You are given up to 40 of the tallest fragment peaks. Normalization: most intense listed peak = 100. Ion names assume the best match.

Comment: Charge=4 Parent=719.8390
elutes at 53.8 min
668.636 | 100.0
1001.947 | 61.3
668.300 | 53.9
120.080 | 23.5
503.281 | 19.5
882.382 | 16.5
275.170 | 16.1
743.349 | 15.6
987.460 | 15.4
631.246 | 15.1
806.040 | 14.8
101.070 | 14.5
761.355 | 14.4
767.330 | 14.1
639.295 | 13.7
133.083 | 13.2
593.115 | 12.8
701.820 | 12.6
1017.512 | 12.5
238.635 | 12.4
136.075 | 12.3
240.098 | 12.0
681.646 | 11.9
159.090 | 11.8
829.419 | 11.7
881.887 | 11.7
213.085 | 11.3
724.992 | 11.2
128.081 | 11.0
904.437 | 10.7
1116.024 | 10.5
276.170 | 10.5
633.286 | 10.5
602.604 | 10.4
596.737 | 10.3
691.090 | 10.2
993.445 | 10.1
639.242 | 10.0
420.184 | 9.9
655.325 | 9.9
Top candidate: no reliable match
Measured neutral mass: 2875.327 Da

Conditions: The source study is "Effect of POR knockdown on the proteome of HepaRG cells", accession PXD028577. Sample species: Homo sapiens. Sample conditions: strain: HepaRG; material: differentiated HepaRG cells; genotype: vector control. Protein digestion was performed with trypsin. Data were collected on 6550 iFunnel Q-TOF LC/MS.